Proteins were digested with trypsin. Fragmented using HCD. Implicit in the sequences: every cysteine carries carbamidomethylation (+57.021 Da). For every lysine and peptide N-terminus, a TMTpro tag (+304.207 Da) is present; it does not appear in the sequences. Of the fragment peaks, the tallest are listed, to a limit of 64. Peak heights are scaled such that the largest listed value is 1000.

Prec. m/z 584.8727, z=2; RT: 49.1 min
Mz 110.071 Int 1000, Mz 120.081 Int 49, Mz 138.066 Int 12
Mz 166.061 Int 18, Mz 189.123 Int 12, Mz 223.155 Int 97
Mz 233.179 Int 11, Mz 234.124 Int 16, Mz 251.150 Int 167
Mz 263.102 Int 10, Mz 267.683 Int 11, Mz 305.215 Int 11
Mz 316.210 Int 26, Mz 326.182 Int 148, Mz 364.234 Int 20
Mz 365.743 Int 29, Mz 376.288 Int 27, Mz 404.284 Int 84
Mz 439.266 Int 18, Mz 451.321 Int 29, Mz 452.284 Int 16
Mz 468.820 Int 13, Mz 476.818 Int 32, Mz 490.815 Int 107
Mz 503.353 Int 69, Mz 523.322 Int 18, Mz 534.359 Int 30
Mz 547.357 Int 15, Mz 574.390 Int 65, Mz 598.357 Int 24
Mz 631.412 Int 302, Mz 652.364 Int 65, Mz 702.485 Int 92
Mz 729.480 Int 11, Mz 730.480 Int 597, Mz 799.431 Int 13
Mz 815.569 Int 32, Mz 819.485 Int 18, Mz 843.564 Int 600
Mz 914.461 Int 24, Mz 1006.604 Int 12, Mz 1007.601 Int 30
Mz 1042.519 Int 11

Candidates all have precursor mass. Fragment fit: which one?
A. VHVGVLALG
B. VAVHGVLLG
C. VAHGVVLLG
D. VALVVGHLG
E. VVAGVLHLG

Candidate E: VVAGVLHLG. b and y ion matches: 4 for A, 5 for B, 4 for C, 6 for D and 11 for E.

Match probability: 99%
Peak identities:
189.123 → y2
326.182 → y3
439.266 → y4
404.284 → b1
503.353 → b2
574.390 → b3
631.412 → b4
730.480 → b5
843.564 → b6
490.815 → b7²⁺
547.357 → b8²⁺
376.288 → a1
702.485 → a5
815.569 → a6
223.155 → internal LH-CO
251.150 → internal LH
364.234 → internal LHL
110.071 → imm H
305.215 → whole tag